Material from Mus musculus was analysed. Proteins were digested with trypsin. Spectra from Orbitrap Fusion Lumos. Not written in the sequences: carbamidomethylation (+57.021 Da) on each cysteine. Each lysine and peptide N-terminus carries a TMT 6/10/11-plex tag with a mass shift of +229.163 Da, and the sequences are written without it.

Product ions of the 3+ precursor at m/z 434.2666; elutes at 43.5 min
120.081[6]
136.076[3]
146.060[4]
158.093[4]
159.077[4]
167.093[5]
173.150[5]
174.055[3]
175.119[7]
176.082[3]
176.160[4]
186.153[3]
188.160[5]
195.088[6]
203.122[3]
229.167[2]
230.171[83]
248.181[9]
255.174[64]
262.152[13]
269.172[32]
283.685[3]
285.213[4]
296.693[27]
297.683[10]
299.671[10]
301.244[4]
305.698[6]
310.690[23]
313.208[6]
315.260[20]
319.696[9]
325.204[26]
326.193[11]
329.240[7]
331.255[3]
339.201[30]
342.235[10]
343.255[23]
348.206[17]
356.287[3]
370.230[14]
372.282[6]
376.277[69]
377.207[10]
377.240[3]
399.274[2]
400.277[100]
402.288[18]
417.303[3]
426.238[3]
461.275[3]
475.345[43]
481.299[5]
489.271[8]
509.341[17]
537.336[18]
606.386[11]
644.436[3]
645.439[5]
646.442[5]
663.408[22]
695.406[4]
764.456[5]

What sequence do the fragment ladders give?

The precursor m/z of 434.2666 at charge 3+ translates to a neutral mass of 1299.778 Da.

y series, reading in from the C-terminus, initial value water plus a proton (19.018):
y1 376.277: +357.259 = K(+229.16)
y2 475.345: +99.068 = V
y3 606.386: +131.041 = M
y4 663.408: +57.022 = G
y5 764.456: +101.048 = T
Spacing between the final y ion and MH+: 536.33 = residues not identified by this step

For the b series, read from the N-terminus and start from a proton (1.007):
b1 343.255: +342.248 = L/I with the terminal +229.16
b2 400.277: +57.022 = G
b3 537.336: +137.059 = H
b5 695.406: +158.070 = a gap, perhaps A + S, or G + T
From the final b ion to the full peptide (MH+, water subtracted): 587.37 = residues not identified by this step

The matching peptide is IGHTGMVK; 1299.774 Da is its calculated mass. Note that the steps do not separate L from I.

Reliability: high, 99%
Assignments: internal TG 159.077; internal GH-CO 167.093; internal GH 195.088; tag ion 230.171; b3++ 269.172; b4-H2O++ 310.690; a1 315.260; b4++ 319.696; b5-H2O++ 339.201; b1 343.255; b5++ 348.206; a2 372.282; y1 376.277; b2 400.277; y2 475.345; a3 509.341; b3 537.336; y3 606.386; y4 663.408; b5 695.406; y5 764.456